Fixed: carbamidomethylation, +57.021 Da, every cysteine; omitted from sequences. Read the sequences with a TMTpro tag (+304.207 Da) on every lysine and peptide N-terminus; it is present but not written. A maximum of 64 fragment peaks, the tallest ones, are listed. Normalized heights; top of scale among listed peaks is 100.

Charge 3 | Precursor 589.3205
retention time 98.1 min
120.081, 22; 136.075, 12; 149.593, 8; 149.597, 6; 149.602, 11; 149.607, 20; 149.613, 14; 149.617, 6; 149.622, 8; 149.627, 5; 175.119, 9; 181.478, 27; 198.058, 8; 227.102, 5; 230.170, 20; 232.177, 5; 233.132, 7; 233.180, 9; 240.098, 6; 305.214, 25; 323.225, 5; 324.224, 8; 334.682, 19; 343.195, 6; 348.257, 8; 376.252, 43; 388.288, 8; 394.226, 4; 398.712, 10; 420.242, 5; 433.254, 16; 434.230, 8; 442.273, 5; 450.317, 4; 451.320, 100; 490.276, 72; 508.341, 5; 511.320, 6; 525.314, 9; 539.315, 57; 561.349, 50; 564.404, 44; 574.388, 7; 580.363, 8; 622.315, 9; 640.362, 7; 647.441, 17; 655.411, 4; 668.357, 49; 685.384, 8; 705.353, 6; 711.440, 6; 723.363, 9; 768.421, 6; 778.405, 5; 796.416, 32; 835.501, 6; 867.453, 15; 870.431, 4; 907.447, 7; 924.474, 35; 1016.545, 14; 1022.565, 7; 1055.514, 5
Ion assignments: 451.32 y1, 564.40 y2, 711.44 y3, 376.25 b1, 539.32 b2, 668.36 b3, 796.42 b4, 867.45 b5, 924.47 b6, 1055.51 b7, 647.44 y3-CH4SO, 835.50 y5-CH4SO, 778.41 b4-H2O, 907.45 b6-NH3, 348.26 a1, 511.32 a2, 640.36 a3, 768.42 a4, 136.08 Imm-Y, 305.21 tag ion
Proposed peptide: AYEQAGMM[Oxidation]LK (98%)
Elemental formula: C65[13C]14H130N14[15N]4O22S2
Error: -0.2 ppm
Matched intensity: 49%
Backbone bonds with an ion: 9 of 9
Neutral mass: 1764.940 Da
Residues whose order the peaks leave open: none

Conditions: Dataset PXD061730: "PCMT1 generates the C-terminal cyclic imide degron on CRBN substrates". The study's record names Homo sapiens and Mus musculus. Sample conditions: run type: fraction series; material: hippocampus; tmt channels: wild type and Crbn knockout mice (4 each); fraction: 14. Digest: trypsin. For these measurements the instrument was Orbitrap Eclipse and fragmentation was done by HCD.